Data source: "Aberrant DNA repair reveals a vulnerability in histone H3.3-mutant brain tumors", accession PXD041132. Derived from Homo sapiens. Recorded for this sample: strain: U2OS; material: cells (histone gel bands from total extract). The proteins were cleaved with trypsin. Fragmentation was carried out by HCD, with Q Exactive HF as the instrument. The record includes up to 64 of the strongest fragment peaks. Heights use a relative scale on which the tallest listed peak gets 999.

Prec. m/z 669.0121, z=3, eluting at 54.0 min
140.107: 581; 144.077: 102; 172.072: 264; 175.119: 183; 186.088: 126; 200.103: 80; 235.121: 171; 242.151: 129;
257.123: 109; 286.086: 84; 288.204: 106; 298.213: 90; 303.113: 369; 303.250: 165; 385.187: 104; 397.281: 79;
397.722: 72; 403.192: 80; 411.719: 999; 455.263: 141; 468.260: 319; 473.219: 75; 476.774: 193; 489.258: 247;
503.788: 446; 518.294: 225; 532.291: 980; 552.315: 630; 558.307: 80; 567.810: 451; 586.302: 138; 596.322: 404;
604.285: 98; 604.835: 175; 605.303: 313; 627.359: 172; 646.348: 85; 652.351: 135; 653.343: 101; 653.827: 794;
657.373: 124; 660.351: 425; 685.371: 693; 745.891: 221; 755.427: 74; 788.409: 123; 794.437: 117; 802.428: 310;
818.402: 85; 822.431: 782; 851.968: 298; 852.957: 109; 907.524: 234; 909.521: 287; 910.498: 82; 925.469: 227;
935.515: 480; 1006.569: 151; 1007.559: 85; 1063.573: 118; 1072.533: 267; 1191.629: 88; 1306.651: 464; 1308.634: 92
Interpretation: NGMVLK(prop)PHFHK(prop)DWQR
Estimated probability: 90%
Alternatives: n/a
Modified residues: propionylation on K6 and propionylation on K11 | Monoisotopic mass: 2004.0152 Da | Mass error: -0.4 ppm | Share of listed intensity explained: 28% | Bonds covered: 12 of 14 | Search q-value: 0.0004 | Source protein: Large ribosomal subunit protein eL13 (RPL13, P26373) | Protein positions: 6-20 | Species: Homo sapiens | Observed mass: 2004.014 Da | Residues the ladder does not order: N1-G2, W13-Q14
Peak annotations: 144.077 = a2; 172.072 = b2; 175.119 = y1; 286.086 = b3-NH3; 303.113 = b3; 397.281 = internal VLK(prop); 489.258 = y3; 604.285 = y4; 605.303 = y8^2+; 653.827 = y9^2+; 745.891 = y10^2+; 788.409 = y5; 802.428 = y11^2+; 818.402 = internal PHFHK(prop)D; 851.968 = y12^2+; 925.469 = y6; 1072.533 = y7; 1306.651 = y9